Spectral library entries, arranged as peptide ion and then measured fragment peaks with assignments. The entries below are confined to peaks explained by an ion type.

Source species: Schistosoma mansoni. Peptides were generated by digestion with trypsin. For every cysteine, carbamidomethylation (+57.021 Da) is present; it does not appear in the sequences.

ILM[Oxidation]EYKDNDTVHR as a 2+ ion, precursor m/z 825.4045
    136.075,399 imm(Y)
    158.092,168 y1-NH3
    175.119,999 y1
    199.180,384 a2
    227.175,327 b2
    390.169,106 LM[Oxidation]E internal
    512.293,555 y4
    627.319,130 y5
    741.363,485 y6
    856.389,946 y7
    967.453,81 y8-NH3
    984.486,900 y8
    1147.555,378 y9
    1276.592,475 y10
    1359.621,878 y11-CH4SO
Est. probability: 99%

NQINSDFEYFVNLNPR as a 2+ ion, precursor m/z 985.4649
    175.119,999 y1
    226.083,393 b2-NH3
    272.172,358 y2
    356.193,244 b3
    613.339,238 y5
    859.465,248 y7
    1022.533,381 y8
    1151.570,445 y9
    1298.654,314 y10
    1500.705,381 y12
    1614.780,491 y13
Est. probability: 90%